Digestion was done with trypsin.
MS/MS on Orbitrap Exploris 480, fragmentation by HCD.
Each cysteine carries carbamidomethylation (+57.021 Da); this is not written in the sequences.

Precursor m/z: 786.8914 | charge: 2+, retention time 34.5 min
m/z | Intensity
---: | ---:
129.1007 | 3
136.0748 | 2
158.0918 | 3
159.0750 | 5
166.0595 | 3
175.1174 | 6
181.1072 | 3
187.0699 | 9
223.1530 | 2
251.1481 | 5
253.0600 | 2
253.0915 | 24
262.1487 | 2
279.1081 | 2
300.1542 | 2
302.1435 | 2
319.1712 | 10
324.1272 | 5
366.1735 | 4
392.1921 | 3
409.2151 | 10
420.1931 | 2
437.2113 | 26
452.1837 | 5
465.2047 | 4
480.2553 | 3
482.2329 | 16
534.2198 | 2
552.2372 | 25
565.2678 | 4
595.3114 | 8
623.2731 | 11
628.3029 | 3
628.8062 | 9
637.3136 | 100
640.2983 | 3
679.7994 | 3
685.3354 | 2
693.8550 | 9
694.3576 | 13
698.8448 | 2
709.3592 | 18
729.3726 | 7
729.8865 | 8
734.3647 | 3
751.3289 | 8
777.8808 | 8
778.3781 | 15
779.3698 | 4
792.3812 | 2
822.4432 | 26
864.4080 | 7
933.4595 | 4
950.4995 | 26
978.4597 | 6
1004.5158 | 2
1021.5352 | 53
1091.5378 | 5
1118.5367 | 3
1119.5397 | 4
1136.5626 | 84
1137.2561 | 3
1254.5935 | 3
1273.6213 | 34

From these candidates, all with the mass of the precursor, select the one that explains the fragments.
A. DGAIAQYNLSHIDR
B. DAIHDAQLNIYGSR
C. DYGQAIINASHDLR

B = DAIHDAQLNIYGSR. Matched b and y ions per candidate: 2 for A, 24 for B and 2 for C.

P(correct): 0.99
Ions assigned: y1 = 175.1174 | y2 = 262.1487 | y3 = 319.1712 | y4 = 482.2329 | y5 = 595.3114 | y6 = 709.3592 | y7 = 822.4432 | y8 = 950.4995 | y9 = 1021.5352 | y10 = 1136.5626 | y11 = 1273.6213 | y11^2 = 637.3136 | y12^2 = 693.8550 | y13^2 = 729.3726 | b2 = 187.0699 | b3 = 300.1542 | b4 = 437.2113 | b5 = 552.2372 | b6 = 623.2731 | b7 = 751.3289 | b8 = 864.4080 | b9 = 978.4597 | b10 = 1091.5378 | b11 = 1254.5935 | y1-NH3 = 158.0918 | y3-NH3 = 302.1435 | y4-NH3 = 465.2047 | y9-NH3 = 1004.5158 | y10-NH3 = 1119.5397 | y11-H2O^2 = 628.3029 | y11-NH3^2 = 628.8062 | y12-NH3^2 = 685.3354 | a2 = 159.0750 | a4 = 409.2151 | prec-H2O^2 = 777.8808 | prec-NH3^2 = 778.3781 | internal-IH-CO = 223.1530 | internal-IH = 251.1481 | internal-HD = 253.0915 | internal-HDA = 324.1272 | internal-IHD = 366.1735 | internal-HDAQ = 452.1837 | imm(Y) = 136.0748 | y12^2 iso1 = 694.3576